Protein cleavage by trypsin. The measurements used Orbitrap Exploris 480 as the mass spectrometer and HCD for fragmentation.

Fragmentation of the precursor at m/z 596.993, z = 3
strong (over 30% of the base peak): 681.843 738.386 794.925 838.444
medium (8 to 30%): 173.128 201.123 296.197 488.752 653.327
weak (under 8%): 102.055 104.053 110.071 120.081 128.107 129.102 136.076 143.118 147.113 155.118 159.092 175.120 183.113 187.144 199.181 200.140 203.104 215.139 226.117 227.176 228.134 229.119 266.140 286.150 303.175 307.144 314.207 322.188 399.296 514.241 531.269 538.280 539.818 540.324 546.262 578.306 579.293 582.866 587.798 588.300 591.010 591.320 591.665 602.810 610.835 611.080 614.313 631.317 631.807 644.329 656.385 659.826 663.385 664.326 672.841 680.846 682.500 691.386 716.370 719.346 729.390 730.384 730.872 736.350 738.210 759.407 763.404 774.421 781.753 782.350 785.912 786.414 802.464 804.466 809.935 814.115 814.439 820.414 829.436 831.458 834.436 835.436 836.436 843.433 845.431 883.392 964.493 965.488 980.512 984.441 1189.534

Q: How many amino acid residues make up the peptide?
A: Residue count: 17.

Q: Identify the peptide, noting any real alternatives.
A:
1. LSLLGTLDRTSTPMGAR (near certain, 99%)

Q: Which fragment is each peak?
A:
  104.05 immonium M
  173.13 a2
  175.12 y1
  183.11 b2-18
  187.14 int TL-28
  199.18 int LL-28
  201.12 b2
  215.14 int TL
  227.18 int LL
  229.12 int LD
  266.14 y5^2
  286.15 y3-17
  296.20 b3-18
  303.18 y3
  314.21 b3
  488.75 y9^2
  514.24 y5-17
  531.27 y5
  546.26 y10^2
  591.32 precursor-17^3
  602.81 y11^2
  614.31 y6-18
  644.33 y12-18^2
  653.33 y12^2
  672.84 y13-18^2
  681.84 y13^2
  719.35 y7
  729.39 y14-18^2
  738.39 y14^2
  763.40 b15-18^2
  785.91 y15-18^2
  786.41 y15-17^2
  794.93 y15^2
  829.44 y16-18^2
  838.44 y16^2

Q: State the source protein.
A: DNA mismatch repair protein MutS (mutS, B2UMX9), residues 269 to 285.

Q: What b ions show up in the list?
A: b2 and b3.